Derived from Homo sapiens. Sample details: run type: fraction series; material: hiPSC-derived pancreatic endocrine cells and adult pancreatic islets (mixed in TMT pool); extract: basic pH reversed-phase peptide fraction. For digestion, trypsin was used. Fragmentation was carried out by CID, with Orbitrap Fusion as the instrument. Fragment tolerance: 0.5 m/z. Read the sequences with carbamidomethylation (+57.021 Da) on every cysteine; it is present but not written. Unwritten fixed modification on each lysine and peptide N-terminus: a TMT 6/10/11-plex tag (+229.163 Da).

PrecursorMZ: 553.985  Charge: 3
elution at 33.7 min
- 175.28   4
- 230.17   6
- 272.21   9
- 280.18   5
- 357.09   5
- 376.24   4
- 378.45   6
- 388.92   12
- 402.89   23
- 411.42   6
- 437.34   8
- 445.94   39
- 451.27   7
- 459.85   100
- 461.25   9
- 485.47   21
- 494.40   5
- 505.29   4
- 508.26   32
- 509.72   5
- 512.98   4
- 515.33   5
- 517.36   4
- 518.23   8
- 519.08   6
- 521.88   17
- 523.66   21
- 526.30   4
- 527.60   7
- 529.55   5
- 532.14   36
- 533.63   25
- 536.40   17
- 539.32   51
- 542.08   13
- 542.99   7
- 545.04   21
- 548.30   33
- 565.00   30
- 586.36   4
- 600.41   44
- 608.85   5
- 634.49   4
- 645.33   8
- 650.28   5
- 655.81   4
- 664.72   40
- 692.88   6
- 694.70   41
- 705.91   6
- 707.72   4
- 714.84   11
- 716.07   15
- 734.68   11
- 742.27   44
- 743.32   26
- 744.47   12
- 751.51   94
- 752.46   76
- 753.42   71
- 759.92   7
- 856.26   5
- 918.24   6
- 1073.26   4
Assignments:
175.28 y1 +R
461.25 y4 +QTG
532.14 y5 +A
645.33 y6 +L
742.27 y7 +P
402.89 b3 2+ +KGC
459.85 b4 2+ +N
508.26 b5 2+ +P
565.00 b6 2+ +L
600.41 b7 2+ +A
664.72 b8 2+ +Q
714.84 b9 2+ +T
734.68 b10-H2O 2+
548.30 prec-H2O 3+
Ranked matches: {"KGCNPLAQTGR": "very strong, 99%"}
Mods: only the fixed ones
Elemental formula: C64[13C]8H124N20[15N]2O20S
Bond coverage: 8 of 10
Organism: Homo sapiens